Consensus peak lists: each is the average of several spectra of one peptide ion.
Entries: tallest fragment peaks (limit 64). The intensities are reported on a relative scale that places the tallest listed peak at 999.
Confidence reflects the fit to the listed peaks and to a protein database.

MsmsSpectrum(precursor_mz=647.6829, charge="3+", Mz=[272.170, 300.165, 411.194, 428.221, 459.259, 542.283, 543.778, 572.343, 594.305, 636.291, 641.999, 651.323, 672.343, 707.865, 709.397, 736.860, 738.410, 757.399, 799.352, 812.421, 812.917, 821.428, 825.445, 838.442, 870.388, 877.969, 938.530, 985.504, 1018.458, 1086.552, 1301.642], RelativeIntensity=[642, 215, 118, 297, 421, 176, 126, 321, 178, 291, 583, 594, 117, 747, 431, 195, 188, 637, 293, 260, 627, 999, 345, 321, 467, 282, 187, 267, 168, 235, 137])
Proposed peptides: {"WIQVINTTFEHIGGGLR": 0.99}
Modifications: none
Chemical formula: C89H137N25O24
Monoisotopic mass: 1940.0268 Da
Explained intensity: 78%
Residues the ladder does not order: G13-R17
Assignments: y5 = 459.259; y6 = 572.343; y7 = 709.397; y8 = 838.442; y9 = 985.504; y10 = 1086.552; y10++ = 543.778; y11++ = 594.305; y12 = 1301.642; y12++ = 651.323; y13++ = 707.865; y14++ = 757.399; y15++ = 821.428; y16++ = 877.969; b2 = 300.165; b3 = 428.221; y15-H2O++ = 812.421; y15-NH3++ = 812.917; b3-NH3 = 411.194; a2 = 272.170; precursor-NH3+++ = 641.999

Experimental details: Organism of origin: Zea mays. These are CID spectra.